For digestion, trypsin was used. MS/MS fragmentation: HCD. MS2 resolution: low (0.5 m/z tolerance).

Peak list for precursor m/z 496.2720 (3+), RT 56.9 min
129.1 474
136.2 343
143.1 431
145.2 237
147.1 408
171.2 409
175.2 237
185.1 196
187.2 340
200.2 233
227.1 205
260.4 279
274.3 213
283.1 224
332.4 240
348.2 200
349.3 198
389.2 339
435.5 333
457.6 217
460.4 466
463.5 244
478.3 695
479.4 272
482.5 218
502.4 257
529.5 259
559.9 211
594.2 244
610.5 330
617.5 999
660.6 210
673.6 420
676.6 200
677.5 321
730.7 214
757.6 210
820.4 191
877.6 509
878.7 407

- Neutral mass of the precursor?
  The expression (m/z − 1.00728) × 3 evaluates to 1485.794 Da.

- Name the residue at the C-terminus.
  Lysine, written K.

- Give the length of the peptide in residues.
  Residues: 16.

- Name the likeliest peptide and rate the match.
  AGAKPANFLDIGGGAK
Match confidence: secure

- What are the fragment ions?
  b2	129.1
y1	147.1
b3	200.2
y4	332.4
y5	389.2
b6-18	478.3
y6	502.4
b7	610.5
y7	617.5
y8	730.7
b8	757.6
y9	877.6